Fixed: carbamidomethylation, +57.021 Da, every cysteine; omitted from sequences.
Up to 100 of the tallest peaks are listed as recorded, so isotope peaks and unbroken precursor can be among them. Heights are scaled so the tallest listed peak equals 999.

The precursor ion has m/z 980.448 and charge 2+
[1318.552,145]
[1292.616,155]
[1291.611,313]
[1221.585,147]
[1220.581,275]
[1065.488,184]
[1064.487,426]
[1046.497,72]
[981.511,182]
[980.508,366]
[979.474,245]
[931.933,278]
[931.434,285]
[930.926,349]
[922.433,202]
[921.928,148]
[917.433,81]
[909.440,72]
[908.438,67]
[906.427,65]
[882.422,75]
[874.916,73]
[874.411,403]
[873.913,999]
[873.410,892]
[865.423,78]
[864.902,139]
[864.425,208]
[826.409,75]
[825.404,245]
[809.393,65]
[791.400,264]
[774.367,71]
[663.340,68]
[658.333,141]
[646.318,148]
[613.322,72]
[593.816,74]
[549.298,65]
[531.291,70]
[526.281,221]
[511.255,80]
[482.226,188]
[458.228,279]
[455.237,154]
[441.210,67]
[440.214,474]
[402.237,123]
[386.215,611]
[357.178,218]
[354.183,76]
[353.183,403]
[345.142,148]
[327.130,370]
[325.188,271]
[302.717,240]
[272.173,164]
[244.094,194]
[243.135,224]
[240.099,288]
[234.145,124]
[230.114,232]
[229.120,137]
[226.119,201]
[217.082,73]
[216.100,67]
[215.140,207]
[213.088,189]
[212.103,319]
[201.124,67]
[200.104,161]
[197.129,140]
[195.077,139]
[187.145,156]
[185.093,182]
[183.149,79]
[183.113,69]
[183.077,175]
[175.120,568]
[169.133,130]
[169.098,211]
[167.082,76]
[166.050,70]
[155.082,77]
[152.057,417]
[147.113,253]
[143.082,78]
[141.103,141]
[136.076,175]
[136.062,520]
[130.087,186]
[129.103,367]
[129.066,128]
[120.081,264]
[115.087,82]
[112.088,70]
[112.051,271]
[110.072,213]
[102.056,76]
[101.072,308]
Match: IDQTLAGVGTDQHAS[Phospho]PNR, probability 99%
PTMs: phosphorylation on S15
Molecular formula: C77H127N26O32P
Monoisotopic mass: 1958.8847 Da
Precursor neutral mass: 1958.881 Da
Fragment assignments: imm(Q) 101.072, imm(H) 110.072, imm(R-NH3) 112.088, y1 175.120, a2 201.124, b2 229.120, int. DQT-H2O 327.130, int. DQT 345.142, b3 357.178, y3 386.215, b4-H2O 440.214, b4-H2O 13C 441.210, y4-H3PO4 455.237, b4 458.228, y5-H3PO4 526.281, y13-H3PO4 2+ 646.318, y6-H3PO4 663.340, y7-H3PO4 791.400, y8-H3PO4 906.427, y10-H3PO4 1064.487, y10-H3PO4 13C 1065.488, y12-H3PO4 1220.581, y12-H3PO4 13C 1221.585, y13-H3PO4 1291.611, y13-H3PO4 13C 1292.616, y12 1318.552

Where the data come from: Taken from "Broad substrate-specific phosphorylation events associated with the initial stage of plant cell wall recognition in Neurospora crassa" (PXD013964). Origin (species): Neurospora crassa. The sample: strain: FGSC 2489; genotype: wild type; medium: Vogel's salts, pre-grown on 2% sucrose; treatment: glucomannodextrins; dose: 2 mM; time: 2 minute; extract: IMAC phosphopeptide enrichment. The experiment used Q Exactive as its mass spectrometer.